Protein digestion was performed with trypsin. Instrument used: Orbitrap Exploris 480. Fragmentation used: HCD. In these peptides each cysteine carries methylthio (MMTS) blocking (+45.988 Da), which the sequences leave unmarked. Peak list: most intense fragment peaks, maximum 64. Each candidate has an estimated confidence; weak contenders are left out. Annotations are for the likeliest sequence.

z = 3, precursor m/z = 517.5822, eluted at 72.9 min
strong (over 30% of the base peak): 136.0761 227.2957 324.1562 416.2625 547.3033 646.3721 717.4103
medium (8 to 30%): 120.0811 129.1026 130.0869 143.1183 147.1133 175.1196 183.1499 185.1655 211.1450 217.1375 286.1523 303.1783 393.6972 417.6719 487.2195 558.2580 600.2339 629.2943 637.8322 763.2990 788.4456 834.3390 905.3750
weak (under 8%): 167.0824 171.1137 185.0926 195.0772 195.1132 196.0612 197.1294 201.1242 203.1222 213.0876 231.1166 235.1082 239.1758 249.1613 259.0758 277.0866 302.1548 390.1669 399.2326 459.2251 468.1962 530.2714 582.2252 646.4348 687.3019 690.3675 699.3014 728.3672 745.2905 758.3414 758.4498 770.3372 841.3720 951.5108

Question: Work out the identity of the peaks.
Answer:
547.3033: y_4
136.0761: immonium Y
717.4103: y_6
646.3721: y_5
416.2625: y_3
324.1562: internal PPE
763.2990: b_6
175.1196: y_1
487.2195: internal PPEY
629.2943: internal PPEYAA
834.3390: b_7
558.2580: internal PPEYA
600.2339: b_5
905.3750: b_8
143.1183: internal AV-28
303.1783: y_2
286.1523: y_2-17
788.4456: y_7
637.8322: y_11^2
203.1222: internal VM-28
699.3014: b_6-64
951.5108: y_8
277.0866: b_2
530.2714: y_4-17
582.2252: b_5-18
231.1166: internal VM
841.3720: b_8-64
770.3372: b_7-64
195.1132: internal PP
235.1082: internal YA
745.2905: b_6-18
259.0758: b_2-18
171.1137: internal AV
399.2326: y_3-17
213.0876: b_2-64
302.1548: internal AVM
390.1669: internal PEY

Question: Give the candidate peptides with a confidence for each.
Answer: EM[Oxidation]PPEYAAVMIQR [0.99]

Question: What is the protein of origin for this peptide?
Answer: BAG family molecular chaperone regulator 7 (BAG7, Q9LVA0), residues 300 to 312; the same sequence is also encoded elsewhere (other genes: 3).